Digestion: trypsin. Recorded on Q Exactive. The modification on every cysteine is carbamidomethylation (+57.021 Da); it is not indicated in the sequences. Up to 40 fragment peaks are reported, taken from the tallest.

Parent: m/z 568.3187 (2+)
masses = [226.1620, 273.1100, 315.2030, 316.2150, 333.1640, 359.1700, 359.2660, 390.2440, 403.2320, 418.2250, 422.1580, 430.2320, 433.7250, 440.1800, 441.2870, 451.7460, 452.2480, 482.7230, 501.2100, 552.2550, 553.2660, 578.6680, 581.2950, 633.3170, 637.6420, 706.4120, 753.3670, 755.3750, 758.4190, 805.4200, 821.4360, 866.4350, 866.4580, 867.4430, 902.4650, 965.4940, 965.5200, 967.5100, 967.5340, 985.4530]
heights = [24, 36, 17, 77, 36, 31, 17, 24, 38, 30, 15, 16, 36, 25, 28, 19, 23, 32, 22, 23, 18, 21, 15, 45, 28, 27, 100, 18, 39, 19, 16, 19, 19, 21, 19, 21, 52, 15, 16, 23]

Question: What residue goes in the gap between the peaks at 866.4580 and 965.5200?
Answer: The distance between the peaks is 99.0620, which fits the residue mass of valine (V), 99.0684.

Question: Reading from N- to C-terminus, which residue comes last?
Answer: K (lysine).

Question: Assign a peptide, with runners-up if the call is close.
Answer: GLVLWHDPAK
Match confidence: very high, 99%

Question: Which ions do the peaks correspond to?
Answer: y3 (315.2030) | y4 (430.2320) | y7++ (433.7250) | int. LWHD (552.2550) | b6 (706.4120) | y6 (753.3670) | b7 (821.4360) | y7 (866.4580) | y8 (965.5200)

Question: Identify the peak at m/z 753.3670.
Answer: m/z 753.3670 is y6: the last 6 residues (WHDPAK), charge 1+.

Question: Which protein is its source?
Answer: Transcription regulator Pbf-2 (EZY18, A2PZC9), residues 166 to 175 (other genes whose proteins hold it: 1).

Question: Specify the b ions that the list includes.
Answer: b6 and b7.